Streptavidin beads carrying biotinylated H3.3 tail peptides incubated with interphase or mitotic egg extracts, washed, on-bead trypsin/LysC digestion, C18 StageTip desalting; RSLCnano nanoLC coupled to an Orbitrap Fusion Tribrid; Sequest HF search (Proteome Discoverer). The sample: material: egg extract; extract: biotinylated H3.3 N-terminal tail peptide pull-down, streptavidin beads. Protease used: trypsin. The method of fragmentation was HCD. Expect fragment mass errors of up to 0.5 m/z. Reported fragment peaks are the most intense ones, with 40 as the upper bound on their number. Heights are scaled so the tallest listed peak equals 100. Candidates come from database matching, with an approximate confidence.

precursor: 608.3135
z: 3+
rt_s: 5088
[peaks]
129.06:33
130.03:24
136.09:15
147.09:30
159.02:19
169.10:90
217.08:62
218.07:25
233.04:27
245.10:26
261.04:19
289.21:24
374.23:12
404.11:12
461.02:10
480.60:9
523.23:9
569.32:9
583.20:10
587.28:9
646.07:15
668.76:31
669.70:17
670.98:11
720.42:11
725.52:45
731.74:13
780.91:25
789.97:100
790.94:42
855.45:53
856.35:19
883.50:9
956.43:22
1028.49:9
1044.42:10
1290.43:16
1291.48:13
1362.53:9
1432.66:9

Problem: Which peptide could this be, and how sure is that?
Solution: LMELYERLEELDAAK (0.99)

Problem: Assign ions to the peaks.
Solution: 129.06 -> y1-18, 136.09 -> imm(Y), 147.09 -> y1, 217.08 -> a2, 245.10 -> b2, 289.21 -> y3, 374.23 -> b3, 404.11 -> y4, 523.23 -> y9^2, 587.28 -> y10^2, 668.76 -> y11^2, 725.52 -> y12^2, 780.91 -> y13-18^2, 789.97 -> y13^2, 855.45 -> y14^2, 1044.42 -> y9, 1432.66 -> y12-17

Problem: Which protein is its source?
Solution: ATP-binding cassette sub-family F member 2 (abcf2.S, A0A8J0SYL0), residues 184 to 198 (shared; other genes: 2).

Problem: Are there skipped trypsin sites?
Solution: Uncut after R7; total 1.